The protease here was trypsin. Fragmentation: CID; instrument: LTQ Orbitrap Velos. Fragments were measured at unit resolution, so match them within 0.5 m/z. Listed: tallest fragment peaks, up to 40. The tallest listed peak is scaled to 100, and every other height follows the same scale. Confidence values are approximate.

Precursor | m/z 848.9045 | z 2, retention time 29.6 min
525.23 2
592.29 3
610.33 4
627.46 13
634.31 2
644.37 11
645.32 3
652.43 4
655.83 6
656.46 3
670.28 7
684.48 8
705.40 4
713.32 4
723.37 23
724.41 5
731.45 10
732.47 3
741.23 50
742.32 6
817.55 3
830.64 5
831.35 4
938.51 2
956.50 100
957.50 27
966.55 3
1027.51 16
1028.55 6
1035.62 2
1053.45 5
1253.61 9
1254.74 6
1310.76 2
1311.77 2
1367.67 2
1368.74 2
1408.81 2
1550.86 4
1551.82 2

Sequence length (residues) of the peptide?
It contains 17 residues.

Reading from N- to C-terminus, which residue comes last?
K, lysine.

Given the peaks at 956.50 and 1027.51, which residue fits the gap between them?
Gap 71.01: alanine (A), residue mass 71.04.

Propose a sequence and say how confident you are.
1. TDLGGPEAPQSPEEAAK [0.99]

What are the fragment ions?
644.37 [y6], 731.45 [y7], 956.50 [y9], 1027.51 [y10], 1253.61 [y12], 627.46 [y12²⁺], 1310.76 [y13], 655.83 [y13²⁺], 1367.67 [y14], 684.48 [y14²⁺], 670.28 [b7], 966.55 [b10], 1053.45 [b11], 1550.86 [b16], 652.43 [b7-H2O], 723.37 [b8-H2O], 1035.62 [b11-H2O], 741.23 [b8 or y15²⁺], 645.32 [y6 iso1], 724.41 [b8-H2O iso1], 732.47 [y7 iso1], 957.50 [y9 iso1], 1028.55 [y10 iso1], 1254.74 [y12 iso1], 1368.74 [y14 iso1], 1551.82 [b16 iso1]